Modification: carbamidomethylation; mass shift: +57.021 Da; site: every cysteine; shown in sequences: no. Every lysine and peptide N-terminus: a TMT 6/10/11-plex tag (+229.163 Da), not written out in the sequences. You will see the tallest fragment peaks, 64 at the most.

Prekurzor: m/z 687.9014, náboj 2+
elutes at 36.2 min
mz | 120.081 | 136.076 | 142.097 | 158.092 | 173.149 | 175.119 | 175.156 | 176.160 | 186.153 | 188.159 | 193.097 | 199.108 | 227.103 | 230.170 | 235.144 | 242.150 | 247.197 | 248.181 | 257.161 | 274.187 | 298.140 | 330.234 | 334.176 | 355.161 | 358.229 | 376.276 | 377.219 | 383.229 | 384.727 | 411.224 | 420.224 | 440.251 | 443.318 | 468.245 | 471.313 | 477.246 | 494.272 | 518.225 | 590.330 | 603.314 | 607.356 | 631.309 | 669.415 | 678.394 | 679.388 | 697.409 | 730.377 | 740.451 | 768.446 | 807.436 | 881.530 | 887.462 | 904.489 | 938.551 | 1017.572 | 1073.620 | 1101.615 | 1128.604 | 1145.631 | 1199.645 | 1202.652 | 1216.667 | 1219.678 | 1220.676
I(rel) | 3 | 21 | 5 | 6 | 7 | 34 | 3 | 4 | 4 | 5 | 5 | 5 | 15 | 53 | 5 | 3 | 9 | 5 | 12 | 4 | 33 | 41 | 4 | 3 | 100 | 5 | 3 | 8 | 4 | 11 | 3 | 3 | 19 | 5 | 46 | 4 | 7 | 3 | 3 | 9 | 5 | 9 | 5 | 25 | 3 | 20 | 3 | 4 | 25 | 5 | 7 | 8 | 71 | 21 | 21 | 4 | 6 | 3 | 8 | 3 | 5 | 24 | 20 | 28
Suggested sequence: QIPEALGYVR
Assignment confidence: 0.99
Other candidates: none found
Modifications: only the fixed ones; Calculated mass: 1373.7870 Da; Mass error: +0.9 ppm; Explained intensity: 78%; Residues the ladder does not order: none
Peak annotations: 136.076 = imm. Y | 158.092 = y1-17 | 175.119 = y1 | 199.108 = internal PE-28 | 227.103 = internal PE | 230.170 = intact tag | 242.150 = internal ALG | 257.161 = y2-17 | 274.187 = y2 | 298.140 = internal PEA | 330.234 = a1 | 334.176 = internal LGY | 358.229 = b1 | 411.224 = internal IPEA | 420.224 = y3-17 | 443.318 = a2 | 468.245 = internal PEALG | 471.313 = b2 | 477.246 = y4-17 | 494.272 = y4 | 590.330 = y5-17 | 607.356 = y5 | 631.309 = internal PEALGY | 669.415 = a4 | 678.394 = y6 | 679.388 = precursor-17^2+ | 697.409 = b4 | 740.451 = a5 | 768.446 = b5 | 807.436 = y7 | 881.530 = b6 | 887.462 = y8-17 | 904.489 = y8 | 938.551 = b7 | 1017.572 = y9 | 1073.620 = a8 | 1101.615 = b8

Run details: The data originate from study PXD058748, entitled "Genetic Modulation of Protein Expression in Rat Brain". organism=Rattus norvegicus. Experimental condition: material: whole brain. enzyme=trypsin. Fragmentation was carried out by HCD, with Orbitrap Fusion as the instrument.